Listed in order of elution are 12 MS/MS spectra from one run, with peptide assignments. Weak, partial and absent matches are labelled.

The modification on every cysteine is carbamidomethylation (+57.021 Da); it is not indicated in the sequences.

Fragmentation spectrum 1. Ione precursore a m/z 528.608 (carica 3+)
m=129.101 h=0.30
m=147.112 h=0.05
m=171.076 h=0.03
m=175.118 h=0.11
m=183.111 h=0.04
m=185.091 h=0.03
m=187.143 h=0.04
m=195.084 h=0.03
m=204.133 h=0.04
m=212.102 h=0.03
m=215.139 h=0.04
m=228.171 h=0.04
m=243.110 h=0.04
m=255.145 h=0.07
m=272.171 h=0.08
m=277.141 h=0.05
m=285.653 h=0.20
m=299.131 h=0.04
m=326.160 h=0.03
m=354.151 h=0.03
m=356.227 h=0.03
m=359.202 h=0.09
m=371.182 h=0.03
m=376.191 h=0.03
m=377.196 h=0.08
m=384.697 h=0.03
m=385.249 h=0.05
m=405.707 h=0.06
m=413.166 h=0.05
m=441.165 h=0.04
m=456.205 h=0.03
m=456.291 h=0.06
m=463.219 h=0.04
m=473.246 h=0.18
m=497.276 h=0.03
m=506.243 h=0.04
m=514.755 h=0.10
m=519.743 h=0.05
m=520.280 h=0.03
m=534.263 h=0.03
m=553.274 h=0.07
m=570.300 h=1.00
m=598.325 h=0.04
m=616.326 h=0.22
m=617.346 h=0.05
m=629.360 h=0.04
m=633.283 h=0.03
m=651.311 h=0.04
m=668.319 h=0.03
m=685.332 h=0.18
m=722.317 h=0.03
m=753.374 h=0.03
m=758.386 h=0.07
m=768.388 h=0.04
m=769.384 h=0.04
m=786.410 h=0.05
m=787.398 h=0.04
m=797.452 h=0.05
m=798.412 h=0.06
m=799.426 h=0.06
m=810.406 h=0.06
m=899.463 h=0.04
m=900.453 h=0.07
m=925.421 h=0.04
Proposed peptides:
  VKQNQSTLDPNSPR	very high, 99%
Mods: none
Organism: Mus musculus
Peak identities: 175.118: y1; 272.171: y2; 359.202: y3; 473.246: y4; 570.300: y5; 285.653: y5^2; 685.332: y6; 798.412: y7; 899.463: y8; 228.171: b2; 356.227: b3; 598.325: b5; 786.410: b7; 255.145: y2-NH3; 553.274: y5-NH3; 277.141: y5-NH3^2; 768.388: b7-H2O; 769.384: b7-NH3; 384.697: b7-H2O^2; 185.091: SP internal; 187.143: TL-CO internal; 212.102: PN internal; 215.139: TL internal; 243.110: QN internal

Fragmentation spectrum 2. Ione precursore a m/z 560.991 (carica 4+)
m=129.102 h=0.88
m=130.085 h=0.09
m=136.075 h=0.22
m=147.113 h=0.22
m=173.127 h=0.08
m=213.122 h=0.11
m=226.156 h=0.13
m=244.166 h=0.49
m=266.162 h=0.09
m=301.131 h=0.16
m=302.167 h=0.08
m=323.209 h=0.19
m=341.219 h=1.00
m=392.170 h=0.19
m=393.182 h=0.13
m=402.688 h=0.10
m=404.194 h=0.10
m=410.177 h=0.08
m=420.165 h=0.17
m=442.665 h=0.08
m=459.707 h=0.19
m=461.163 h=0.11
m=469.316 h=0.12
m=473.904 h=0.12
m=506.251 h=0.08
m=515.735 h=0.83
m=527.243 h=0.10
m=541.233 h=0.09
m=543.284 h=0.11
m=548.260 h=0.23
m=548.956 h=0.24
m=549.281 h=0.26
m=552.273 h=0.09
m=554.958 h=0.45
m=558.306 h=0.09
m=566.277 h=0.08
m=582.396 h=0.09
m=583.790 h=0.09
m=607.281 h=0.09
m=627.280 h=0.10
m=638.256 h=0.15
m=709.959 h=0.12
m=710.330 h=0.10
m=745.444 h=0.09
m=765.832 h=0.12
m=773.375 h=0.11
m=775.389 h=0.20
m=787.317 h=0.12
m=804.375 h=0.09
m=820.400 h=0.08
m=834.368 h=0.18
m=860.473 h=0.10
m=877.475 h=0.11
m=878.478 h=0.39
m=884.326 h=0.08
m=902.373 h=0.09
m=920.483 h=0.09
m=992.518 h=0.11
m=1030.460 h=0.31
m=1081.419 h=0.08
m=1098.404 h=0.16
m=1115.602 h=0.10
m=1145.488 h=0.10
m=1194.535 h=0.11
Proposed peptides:
  ICYHHGDNVDPEERDCPK	very high, 99%
Mods: only the fixed ones
Organism: Mus musculus
Peak identities: 147.113: y1; 244.166: y2; 404.194: y3; 804.375: y6; 402.688: y6^2; 1030.460: y8; 515.735: y8^2; 1145.488: y9; 765.832: y13^2; 834.368: y14^2; 709.959: y17^3; 129.102: y1-H2O; 130.085: y1-NH3; 226.156: y2-H2O; 461.163: CYH internal; 136.075: Imm-Y

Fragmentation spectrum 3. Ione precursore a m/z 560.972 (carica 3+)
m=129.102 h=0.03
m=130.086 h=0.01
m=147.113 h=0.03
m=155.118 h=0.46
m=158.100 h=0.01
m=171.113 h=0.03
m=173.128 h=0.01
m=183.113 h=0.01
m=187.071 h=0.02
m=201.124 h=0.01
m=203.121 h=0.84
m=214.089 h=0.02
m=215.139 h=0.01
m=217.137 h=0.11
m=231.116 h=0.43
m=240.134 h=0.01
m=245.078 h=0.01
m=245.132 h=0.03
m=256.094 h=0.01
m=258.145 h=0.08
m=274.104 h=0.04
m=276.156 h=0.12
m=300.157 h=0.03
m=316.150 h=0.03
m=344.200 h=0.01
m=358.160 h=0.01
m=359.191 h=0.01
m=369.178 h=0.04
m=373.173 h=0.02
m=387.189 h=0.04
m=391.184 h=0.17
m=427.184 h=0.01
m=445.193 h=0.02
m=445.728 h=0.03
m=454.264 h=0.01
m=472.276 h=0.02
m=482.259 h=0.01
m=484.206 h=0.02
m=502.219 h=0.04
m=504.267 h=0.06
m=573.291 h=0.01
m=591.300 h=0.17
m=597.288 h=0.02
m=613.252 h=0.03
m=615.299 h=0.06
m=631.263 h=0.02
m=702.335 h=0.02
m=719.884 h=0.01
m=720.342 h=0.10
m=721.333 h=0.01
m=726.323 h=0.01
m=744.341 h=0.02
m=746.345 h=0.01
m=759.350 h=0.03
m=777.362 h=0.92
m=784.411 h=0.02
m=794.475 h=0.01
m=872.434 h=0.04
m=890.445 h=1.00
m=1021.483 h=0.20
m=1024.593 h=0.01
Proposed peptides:
  LEGDNKMVTTFKGIK	high, 90%
Mods: none
Organism: Mus musculus
Peak identities: 147.113: y1; 794.475: y7; 1024.593: y9; 719.884: y13^2; 784.411: y14^2; 300.157: b3; 129.102: y1-H2O; 130.086: y1-NH3; 215.139: a2
Looks chimeric with: VMIGESIDEK, charge 2, m/z 560.78; its peaks: 231.116: b2; 276.156: y2; 344.200: b3; 391.184: y3; 504.267: y4; 591.300: y5; 720.342: y6; 777.362: y7; 890.445: y8; 1021.483: y9

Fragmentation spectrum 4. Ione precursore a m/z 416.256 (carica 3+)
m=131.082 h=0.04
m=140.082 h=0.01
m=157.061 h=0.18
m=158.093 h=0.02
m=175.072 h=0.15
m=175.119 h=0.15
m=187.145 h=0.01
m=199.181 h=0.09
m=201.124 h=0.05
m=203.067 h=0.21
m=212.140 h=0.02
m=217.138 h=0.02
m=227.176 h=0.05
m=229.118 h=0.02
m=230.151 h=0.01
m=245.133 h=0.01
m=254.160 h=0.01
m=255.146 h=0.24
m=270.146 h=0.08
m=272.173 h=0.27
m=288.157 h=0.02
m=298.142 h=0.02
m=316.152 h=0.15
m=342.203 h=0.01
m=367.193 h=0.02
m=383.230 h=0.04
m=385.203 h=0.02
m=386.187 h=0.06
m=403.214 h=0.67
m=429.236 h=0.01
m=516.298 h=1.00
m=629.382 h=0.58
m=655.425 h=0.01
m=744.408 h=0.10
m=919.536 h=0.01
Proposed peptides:
  LTITYGPKVVR	high, 90%
Mods: none
Organism: Mus musculus
Peak identities: 175.119: y1; 655.425: y6; 919.536: y8; 158.093: y1-NH3; 429.236: b8-NH3^2; 187.145: a2
Looks chimeric with: SDLLMPR, charge 2, m/z 416.22; its peaks: 203.067: b2; 272.173: y2; 316.152: b3; 403.214: y3; 516.298: y4; 629.382: y5; 744.408: y6

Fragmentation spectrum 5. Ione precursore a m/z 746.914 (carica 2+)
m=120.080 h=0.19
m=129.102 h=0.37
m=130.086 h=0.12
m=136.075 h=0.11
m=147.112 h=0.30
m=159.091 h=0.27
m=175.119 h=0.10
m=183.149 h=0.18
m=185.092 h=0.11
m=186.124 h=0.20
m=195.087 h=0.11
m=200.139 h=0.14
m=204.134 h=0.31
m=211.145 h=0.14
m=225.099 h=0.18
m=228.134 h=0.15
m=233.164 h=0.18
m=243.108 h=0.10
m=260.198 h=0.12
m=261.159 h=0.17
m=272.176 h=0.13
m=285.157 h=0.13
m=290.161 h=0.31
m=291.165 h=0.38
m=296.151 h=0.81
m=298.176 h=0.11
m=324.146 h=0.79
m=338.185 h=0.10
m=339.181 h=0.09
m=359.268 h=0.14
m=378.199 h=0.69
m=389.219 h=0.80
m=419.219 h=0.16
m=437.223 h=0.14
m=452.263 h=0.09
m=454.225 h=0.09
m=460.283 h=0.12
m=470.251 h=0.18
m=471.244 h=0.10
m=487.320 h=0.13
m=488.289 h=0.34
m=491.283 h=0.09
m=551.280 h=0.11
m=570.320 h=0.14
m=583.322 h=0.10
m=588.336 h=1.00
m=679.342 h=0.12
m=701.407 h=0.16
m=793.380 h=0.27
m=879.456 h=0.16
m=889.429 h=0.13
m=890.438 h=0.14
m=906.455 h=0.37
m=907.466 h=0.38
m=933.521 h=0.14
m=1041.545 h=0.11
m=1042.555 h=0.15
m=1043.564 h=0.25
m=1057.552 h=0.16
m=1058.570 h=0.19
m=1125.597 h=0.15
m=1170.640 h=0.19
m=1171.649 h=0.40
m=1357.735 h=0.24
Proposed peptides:
  QNWLIHLHYIR	low, 60%
Peak identities: 175.119: y1; 701.407: y5; 243.108: b2; 1042.555: b8; 225.099: b2-H2O; 136.075: Imm-Y; 159.091: Imm-W
Looks chimeric with: HWLNQNLPISSGK, charge 2, m/z 747.40; its peaks: 147.112: y1; 204.134: y2; 291.165: y3; 324.146: b2; 378.199: y4; 491.283: y5; 588.336: y6; 906.455: b7; 1170.640: y11

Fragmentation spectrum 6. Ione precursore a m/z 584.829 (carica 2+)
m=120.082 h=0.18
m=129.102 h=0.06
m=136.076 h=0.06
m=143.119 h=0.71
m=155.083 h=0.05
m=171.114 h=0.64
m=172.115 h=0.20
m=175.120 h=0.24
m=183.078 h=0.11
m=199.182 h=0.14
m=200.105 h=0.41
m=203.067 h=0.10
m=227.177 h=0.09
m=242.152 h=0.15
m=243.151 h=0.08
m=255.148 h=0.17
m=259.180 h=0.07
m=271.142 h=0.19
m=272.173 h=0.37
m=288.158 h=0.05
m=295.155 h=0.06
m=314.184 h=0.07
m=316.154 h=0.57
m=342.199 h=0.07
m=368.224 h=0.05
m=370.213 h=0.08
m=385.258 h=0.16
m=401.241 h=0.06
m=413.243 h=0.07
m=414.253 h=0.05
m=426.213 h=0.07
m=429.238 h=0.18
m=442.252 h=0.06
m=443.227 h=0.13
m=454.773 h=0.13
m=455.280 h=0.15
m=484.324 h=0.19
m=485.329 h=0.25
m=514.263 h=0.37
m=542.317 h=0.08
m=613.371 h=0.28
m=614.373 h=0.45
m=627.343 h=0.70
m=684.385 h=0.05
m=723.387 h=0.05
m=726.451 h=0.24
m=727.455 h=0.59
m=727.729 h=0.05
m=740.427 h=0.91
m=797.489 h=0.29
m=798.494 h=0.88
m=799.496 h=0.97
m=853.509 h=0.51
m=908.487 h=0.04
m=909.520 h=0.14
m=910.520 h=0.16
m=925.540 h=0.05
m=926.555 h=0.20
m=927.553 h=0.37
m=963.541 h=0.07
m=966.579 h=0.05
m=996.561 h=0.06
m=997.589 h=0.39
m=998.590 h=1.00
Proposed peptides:
  SDIIILAMHR	very high, 99%
Mods: none
Organism: Mus musculus
Peak identities: 175.120: y1; 443.227: y3; 514.263: y4; 627.343: y5; 740.427: y6; 853.509: y7; 966.579: y8; 203.067: b2; 316.154: b3; 429.238: b4; 542.317: b5; 726.451: b7; 295.155: y2-NH3; 723.387: y6-NH3; 288.158: a3; 401.241: a4

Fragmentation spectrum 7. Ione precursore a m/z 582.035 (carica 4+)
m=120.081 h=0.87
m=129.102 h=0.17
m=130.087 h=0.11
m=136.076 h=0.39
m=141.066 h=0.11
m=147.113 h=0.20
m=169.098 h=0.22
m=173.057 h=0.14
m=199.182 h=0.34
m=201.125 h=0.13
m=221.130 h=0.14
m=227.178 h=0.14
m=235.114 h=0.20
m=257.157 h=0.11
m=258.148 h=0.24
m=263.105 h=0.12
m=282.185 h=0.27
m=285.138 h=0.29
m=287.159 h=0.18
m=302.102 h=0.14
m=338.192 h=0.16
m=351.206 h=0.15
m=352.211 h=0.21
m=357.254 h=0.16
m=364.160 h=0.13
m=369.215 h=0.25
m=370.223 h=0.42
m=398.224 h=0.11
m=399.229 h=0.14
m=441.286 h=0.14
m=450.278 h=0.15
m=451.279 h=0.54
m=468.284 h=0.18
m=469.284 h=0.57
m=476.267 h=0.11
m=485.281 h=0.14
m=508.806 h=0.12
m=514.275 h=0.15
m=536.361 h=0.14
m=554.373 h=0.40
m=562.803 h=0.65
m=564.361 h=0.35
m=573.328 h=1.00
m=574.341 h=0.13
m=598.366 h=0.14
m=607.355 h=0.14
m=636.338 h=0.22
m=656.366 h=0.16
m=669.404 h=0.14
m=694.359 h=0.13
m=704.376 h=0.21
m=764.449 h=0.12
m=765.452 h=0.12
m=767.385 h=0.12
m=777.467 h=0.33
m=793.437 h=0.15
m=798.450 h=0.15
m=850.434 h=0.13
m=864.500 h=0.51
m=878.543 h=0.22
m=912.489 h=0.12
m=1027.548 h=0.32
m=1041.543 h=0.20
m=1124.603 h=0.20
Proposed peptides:
  LLGDEYTFDFPPHHHMIQK	high, 90%
Mods: none
Organism: Mus musculus
Peak identities: 147.113: y1; 656.366: y5; 793.437: y6; 1027.548: y8; 514.275: y8^2; 1124.603: y9; 562.803: y9^2; 636.338: y10^2; 767.385: y12^2; 227.178: b2; 399.229: b4; 129.102: y1-H2O; 130.087: y1-NH3; 258.148: y2-NH3; 199.182: a2; 302.102: GDE internal; 120.081: Imm-F; 136.076: Imm-Y

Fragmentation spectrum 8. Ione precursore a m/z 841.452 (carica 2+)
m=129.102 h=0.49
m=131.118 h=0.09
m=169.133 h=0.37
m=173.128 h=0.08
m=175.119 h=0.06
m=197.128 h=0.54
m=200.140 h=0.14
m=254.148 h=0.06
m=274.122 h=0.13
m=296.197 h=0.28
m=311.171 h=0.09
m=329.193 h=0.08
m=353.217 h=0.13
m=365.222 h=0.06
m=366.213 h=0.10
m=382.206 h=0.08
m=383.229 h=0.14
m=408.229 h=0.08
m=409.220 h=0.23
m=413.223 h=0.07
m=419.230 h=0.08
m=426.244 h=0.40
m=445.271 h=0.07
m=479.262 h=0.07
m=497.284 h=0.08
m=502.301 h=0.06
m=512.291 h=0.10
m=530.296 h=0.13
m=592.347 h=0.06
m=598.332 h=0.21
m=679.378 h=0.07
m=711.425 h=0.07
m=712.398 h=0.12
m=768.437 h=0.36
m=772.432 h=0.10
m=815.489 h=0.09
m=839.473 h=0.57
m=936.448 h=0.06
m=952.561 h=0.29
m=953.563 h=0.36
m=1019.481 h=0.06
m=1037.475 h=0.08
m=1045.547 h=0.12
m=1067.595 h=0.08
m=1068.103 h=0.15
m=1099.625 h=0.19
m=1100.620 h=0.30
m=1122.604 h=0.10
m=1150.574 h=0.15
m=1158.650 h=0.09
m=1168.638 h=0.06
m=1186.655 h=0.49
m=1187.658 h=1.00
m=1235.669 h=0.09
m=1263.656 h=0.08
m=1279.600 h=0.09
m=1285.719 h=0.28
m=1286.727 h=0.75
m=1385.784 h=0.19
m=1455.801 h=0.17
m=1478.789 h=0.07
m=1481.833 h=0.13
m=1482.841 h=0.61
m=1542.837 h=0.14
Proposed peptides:
  GRPDLYSFTLITNGK	moderate, 65%
  PEGKTLCKPWGRPR	very low, 5%
Different peptides fit this precursor.
Peak identities (best match): 419.230: y4; 936.448: b8; 1037.475: b9; 1150.574: b10; 1263.656: b11; 129.102: y1-H2O; 1019.481: b9-H2O; 1235.669: a11

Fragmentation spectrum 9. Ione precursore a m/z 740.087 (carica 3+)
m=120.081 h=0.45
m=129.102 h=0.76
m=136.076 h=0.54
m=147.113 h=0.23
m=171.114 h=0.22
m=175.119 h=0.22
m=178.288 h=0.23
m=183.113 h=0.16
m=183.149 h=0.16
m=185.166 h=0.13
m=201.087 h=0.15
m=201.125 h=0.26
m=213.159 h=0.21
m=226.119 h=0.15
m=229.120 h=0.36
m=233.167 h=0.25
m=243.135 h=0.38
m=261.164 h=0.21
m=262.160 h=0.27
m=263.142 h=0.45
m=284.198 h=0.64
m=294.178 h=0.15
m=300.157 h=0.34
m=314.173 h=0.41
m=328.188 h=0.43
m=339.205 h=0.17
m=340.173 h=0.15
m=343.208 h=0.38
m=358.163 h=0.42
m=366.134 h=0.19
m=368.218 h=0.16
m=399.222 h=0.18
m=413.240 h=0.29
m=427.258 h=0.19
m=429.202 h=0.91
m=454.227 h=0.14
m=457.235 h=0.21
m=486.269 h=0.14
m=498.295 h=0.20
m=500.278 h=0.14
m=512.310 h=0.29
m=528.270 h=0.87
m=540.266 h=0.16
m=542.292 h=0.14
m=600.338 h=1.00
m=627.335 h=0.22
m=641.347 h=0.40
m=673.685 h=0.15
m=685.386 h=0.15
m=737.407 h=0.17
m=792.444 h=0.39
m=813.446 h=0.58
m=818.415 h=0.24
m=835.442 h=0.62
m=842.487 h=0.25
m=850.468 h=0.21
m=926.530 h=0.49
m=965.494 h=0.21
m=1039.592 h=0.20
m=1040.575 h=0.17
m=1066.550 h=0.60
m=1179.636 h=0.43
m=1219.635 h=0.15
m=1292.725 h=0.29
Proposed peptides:
  KQVTVEAGILLTDLHPQLDK	very high, 99%
Mods: none
Organism: Mus musculus
Peak identities: 147.113: y1; 600.338: y5; 737.407: y6; 850.468: y7; 965.494: y8; 1066.550: y9; 1179.636: y10; 1292.725: y11; 685.386: b6; 813.446: b8; 926.530: b9; 129.102: y1-H2O; 243.135: y4-H2O^2; 339.205: b3-NH3; 284.198: GIL internal; 300.157: VEA internal; 454.227: PQLD internal

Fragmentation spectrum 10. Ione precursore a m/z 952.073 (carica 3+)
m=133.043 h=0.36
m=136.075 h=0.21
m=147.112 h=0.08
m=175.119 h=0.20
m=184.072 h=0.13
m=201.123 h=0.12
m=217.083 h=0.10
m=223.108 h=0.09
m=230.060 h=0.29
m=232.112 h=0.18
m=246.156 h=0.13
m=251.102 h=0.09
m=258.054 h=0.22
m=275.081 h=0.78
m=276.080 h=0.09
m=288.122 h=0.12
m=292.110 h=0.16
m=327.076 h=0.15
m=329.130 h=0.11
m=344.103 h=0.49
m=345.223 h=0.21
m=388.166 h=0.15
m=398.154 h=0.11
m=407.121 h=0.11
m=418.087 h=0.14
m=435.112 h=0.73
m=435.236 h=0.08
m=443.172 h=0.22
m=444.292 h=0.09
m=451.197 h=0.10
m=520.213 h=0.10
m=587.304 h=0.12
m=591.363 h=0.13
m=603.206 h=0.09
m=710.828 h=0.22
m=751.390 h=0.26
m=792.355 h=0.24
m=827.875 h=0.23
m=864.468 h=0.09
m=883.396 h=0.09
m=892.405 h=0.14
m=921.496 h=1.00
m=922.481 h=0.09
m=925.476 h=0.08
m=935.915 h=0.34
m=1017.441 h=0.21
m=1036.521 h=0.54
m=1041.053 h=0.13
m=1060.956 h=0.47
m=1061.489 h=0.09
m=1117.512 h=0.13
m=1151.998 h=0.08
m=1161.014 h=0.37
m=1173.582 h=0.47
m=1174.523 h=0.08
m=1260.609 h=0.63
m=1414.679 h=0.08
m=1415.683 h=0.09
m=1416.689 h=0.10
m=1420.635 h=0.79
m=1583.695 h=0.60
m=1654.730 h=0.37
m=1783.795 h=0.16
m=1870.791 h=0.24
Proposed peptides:
  CNCVSLSYSEAYCSHDGLCFVVAR	very high, 99%
Mods: only the fixed ones
Organism: Mus musculus
Peak identities: 175.119: y1; 246.156: y2; 345.223: y3; 444.292: y4; 591.363: y5; 751.390: y6; 864.468: y7; 921.496: y8; 1036.521: y9; 1173.582: y10; 587.304: y10^2; 1260.609: y11; 1420.635: y12; 710.828: y12^2; 1583.695: y13; 792.355: y13^2; 1654.730: y14; 827.875: y14^2; 1783.795: y15; 892.405: y15^2; 1870.791: y16; 935.915: y16^2; 1017.441: y17^2; 1060.956: y18^2; 1117.512: y19^2; 1161.014: y20^2; 275.081: b2; 435.112: b3; 883.396: y15-H2O^2; 1151.998: y20-H2O^2; 258.054: b2-NH3; 418.087: b3-NH3; 603.206: b5-H2O; 133.043: a1; 407.121: a3; 201.123: SL internal; 217.083: SE internal; 223.108: SY-CO internal; 251.102: SY internal; 136.075: Imm-Y

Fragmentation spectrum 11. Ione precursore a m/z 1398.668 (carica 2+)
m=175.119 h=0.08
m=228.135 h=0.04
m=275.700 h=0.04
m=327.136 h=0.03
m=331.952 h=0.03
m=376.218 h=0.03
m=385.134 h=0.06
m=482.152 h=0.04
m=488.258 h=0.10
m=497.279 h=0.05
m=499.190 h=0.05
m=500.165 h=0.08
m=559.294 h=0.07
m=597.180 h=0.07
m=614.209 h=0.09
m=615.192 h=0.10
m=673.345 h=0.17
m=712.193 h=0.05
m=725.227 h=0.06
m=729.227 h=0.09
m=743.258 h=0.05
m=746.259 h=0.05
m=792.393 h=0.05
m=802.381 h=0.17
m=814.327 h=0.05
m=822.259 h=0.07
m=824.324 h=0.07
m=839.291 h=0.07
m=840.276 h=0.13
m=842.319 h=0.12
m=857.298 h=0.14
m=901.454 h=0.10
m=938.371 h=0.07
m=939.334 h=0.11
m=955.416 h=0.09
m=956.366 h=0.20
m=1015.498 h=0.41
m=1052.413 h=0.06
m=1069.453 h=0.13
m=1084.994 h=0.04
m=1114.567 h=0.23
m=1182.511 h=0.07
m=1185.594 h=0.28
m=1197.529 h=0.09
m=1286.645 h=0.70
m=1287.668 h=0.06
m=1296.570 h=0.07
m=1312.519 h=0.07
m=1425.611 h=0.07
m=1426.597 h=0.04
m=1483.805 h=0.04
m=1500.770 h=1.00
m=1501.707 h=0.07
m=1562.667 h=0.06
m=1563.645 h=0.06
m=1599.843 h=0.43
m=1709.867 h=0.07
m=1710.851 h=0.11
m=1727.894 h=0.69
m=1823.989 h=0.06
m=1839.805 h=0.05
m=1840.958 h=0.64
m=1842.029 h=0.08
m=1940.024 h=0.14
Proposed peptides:
  NPDGDDDQVIQVTITAVNVENAGQQR	very high, 99%
Mods: none
Organism: Mus musculus
Peak identities: 175.119: y1; 488.258: y4; 559.294: y5; 673.345: y6; 802.381: y7; 901.454: y8; 1015.498: y9; 1114.567: y10; 1185.594: y11; 1286.645: y12; 1500.770: y14; 1599.843: y15; 1727.894: y16; 1840.958: y17; 1940.024: y18; 327.136: b3; 614.209: b6; 729.227: b7; 857.298: b8; 956.366: b9; 1069.453: b10; 1296.570: b12; 1709.867: y16-H2O; 1710.851: y16-NH3; 1823.989: y17-NH3; 482.152: b5-NH3; 597.180: b6-NH3; 712.193: b7-NH3; 839.291: b8-H2O; 840.276: b8-NH3; 939.334: b9-NH3; 1052.413: b10-NH3; 228.135: QV internal; 385.134: PDGD internal; 500.165: PDGDD internal; 615.192: PDGDDD internal

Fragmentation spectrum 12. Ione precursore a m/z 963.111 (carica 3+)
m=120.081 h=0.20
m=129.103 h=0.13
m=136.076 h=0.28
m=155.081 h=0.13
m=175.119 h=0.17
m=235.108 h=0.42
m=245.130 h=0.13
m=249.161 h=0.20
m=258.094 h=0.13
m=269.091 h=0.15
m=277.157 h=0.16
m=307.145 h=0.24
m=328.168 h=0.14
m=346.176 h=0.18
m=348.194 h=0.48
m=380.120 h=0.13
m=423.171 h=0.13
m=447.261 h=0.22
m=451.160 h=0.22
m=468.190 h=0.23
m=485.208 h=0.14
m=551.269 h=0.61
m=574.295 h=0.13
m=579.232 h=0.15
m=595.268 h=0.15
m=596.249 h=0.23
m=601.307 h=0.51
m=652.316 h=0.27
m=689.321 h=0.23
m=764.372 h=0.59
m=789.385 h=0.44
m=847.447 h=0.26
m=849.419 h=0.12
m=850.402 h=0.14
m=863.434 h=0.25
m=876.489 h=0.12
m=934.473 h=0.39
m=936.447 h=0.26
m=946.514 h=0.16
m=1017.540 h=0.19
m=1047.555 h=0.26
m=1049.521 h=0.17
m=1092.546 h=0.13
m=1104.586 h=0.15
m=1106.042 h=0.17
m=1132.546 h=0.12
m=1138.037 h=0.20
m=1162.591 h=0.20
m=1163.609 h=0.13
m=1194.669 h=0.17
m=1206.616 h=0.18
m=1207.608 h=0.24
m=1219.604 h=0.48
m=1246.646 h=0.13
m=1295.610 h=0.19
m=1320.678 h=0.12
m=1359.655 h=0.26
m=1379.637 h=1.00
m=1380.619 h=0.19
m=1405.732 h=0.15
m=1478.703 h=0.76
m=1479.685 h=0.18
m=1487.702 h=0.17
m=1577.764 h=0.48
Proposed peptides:
  QAGNNQPFTLDDVQYM[+15.9949]IFHTPFCK	high, 90%
Mods: oxidation on M16
Organism: Mus musculus
Peak identities: 307.145: y2; 551.269: y4; 652.316: y5; 789.385: y6; 936.447: y7; 1049.521: y8; 1487.702: y11; 1138.037: y18^2; 485.208: b5; 129.103: y1-H2O; 1106.042: y18-CH4SO^2; 468.190: b5-NH3; 595.268: b6-H2O; 596.249: b6-NH3; 328.168: PFT-H2O internal; 346.176: PFT internal; 574.295: PFTLD internal; 689.321: PFTLDD internal; 120.081: Imm-F; 136.076: Imm-Y

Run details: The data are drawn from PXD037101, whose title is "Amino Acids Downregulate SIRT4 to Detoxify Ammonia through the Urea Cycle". The specimen is from Mus musculus. Sample details: material: liver; extract: carbamyl-lysine peptide immunoenrichment. The protease used was trypsin. Fragmentation by HCD; spectra measured on Orbitrap Fusion Lumos.